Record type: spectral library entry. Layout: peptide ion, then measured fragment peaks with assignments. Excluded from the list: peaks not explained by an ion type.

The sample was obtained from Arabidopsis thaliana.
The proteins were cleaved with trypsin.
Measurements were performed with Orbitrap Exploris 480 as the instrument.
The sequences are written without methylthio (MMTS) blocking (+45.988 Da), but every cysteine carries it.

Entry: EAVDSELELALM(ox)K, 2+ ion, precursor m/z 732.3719
147.1123 307 y1+
183.0762 381 b2-H2O+
201.0869 999 b2+
282.1453 222 b3-H2O+
286.1417 64 int AVD
294.1477 383 y2+
300.1577 83 b3+
314.0990 101 int DSE-H2O
332.1089 113 int DSE
343.2342 116 y3-CH4SO+
397.1695 190 b4-H2O+
407.2340 276 y3+
478.2719 424 y4+
484.2067 114 b5-H2O+
527.3577 115 y5-CH4SO+
591.3566 465 y5+
656.4006 205 y6-CH4SO+
720.3985 485 y6+
769.4795 284 y7-CH4SO+
833.4793 449 y7+
898.5220 178 y8-CH4SO+
962.5211 247 y8+
985.5607 266 y9-CH4SO+
1049.5573 381 y9+
1100.5844 494 y10-CH4SO+
1164.5804 646 y10+
1263.6598 140 y11+
Conf.: 0.99

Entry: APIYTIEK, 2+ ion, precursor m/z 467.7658
129.1013 268 y1-H2O+
136.0757 273 imm Y
141.1032 459 a2+
147.1131 319 y1+
169.0967 333 b2+
258.1453 140 y2-H2O+
276.1562 149 y2+
282.1850 66 b3+
360.1922 118 int IYT-H2O
378.2010 97 int IYT
389.2420 155 y3+
490.2881 187 y4+
653.3507 999 y5+
766.4351 616 y6+
863.4885 454 y7+
Conf.: 0.99

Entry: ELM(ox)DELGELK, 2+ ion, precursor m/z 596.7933
215.1391 678 a2+
225.1254 88 b2-H2O+
243.1342 126 b2+
260.1969 734 y2+
372.1632 637 b3-H2O+
389.2426 106 y3+
446.2614 596 y4+
487.1871 298 b4-H2O+
559.3487 376 y5+
616.2298 128 b5-H2O+
688.3889 304 y6+
803.4142 999 y7+
886.4533 661 y8-CH4SO+
950.4496 371 y8+
Conf.: 0.99

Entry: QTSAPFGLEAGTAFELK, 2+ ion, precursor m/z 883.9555
120.0812 999 imm F
230.1136 183 b2+
260.1957 62 y2+
317.1453 61 b3+
388.1831 84 b4+
536.3072 98 y4+
765.4152 153 y7+
836.4497 247 y8+
1135.5996 387 y11+
1160.5648 175 b12+
1379.7214 848 y13+
1537.7932 119 y15+
Conf.: 0.98

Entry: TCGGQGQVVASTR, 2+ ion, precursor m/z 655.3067
101.0711 123 imm Q
223.0566 436 a2+
363.1982 101 y3+
434.2349 366 y4+
533.3048 405 y5+
632.3751 269 y6+
760.4274 210 y7+
817.4544 999 y8+
1059.5585 593 y11+
Conf.: 0.90

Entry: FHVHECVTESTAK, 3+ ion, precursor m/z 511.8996
102.0550 462 imm E
110.0713 502 imm H
129.1012 444 y1-H2O+
130.0838 267 y1-NH3+
147.1130 413 y1+
203.1031 59 int TE-CO
209.1406 141 int HV-CO
218.1498 252 y2+
231.0985 148 int TE
237.1353 293 int HV
257.1400 128 a2+
285.1346 408 b2+
319.1997 136 y3+
366.1800 64 int VHE
374.1920 38 int HVH
384.2035 264 b3+
398.0944 49 int HEC-H2O
406.2305 372 y4+
416.1063 43 int HEC
493.2669 182 a4+
503.2382 75 int HVHE
515.1743 79 int VHEC
517.2667 84 y5-H2O+
521.2617 273 b4+
535.2734 290 y5+
618.3087 67 y6-H2O+
622.3112 173 a5+
636.3196 999 y6+
650.3040 795 b5+
735.3942 233 y7+
771.3038 185 a6+
799.3005 669 b6+
884.3875 216 y8+
981.4091 133 b8-H2O+
1013.4362 170 y9+
1150.4951 143 y10+
Conf.: 0.99